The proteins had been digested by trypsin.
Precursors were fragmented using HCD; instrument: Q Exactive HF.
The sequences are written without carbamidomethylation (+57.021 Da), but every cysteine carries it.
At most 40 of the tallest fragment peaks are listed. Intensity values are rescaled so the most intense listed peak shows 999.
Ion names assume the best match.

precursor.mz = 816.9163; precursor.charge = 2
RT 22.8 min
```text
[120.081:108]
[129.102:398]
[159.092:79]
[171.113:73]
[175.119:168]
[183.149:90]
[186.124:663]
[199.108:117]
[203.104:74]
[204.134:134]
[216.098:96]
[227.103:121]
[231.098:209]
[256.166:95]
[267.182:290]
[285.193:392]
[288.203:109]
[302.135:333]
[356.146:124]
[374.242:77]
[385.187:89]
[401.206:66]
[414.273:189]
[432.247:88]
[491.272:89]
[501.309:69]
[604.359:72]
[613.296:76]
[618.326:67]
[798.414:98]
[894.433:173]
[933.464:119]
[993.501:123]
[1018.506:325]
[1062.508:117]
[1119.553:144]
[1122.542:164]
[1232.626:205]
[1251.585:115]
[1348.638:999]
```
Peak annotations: y1 175.119 | y7 894.433 | y8 993.501 | y9 1122.542 | y10 1251.585 | y11 1348.638 | b2 186.124 | b3 285.193 | b3-H2O 267.182 | PE-CO internal 199.108 | PE internal 227.103 | PEE internal 356.146
Suggested sequence: GKVPEEVNEELAYR (very strong, 99%)
PTMs: none; Backbone bonds with an ion: 7 of 13; Residues the ladder does not order: G1-K2, N8-Y13